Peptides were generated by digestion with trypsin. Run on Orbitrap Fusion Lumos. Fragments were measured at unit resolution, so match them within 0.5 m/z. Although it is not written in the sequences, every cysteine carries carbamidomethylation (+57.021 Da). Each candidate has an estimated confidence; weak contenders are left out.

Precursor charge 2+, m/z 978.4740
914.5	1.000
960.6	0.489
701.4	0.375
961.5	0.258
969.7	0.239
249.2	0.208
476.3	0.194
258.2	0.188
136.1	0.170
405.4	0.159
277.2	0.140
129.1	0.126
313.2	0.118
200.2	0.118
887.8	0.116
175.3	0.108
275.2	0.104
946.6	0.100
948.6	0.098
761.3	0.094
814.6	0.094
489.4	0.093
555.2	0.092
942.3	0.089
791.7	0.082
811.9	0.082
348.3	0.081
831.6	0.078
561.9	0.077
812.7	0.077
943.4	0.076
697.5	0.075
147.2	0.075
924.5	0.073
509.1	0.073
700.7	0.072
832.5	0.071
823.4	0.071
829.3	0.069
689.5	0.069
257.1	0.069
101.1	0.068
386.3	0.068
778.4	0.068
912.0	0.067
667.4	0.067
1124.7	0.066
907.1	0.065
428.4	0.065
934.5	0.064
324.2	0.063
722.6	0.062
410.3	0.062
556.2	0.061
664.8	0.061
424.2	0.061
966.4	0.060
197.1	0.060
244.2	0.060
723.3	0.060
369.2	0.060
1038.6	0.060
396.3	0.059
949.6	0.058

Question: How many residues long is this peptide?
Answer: Peptide length = 17 residues.

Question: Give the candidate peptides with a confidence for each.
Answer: YLQALNEGTHQPDDVQK [firm, 99%]

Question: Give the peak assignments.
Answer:
* 129.1 = y1-H2O
* 147.2 = y1
* 249.2 = a2
* 258.2 = y2-NH3
* 275.2 = y2
* 277.2 = b2
* 405.4 = b3
* 476.3 = b4
* 489.4 = y4
* 701.4 = y6
* 814.6 = b7-H2O
* 829.3 = y7
* 966.4 = y8
* 969.7 = prec-H2O++
* 1124.7 = y10

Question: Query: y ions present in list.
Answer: y1, y2, y4, y6, y7, y8 and y10.

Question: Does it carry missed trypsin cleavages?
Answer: There are none.

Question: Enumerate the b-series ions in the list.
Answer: b2, b3 and b4.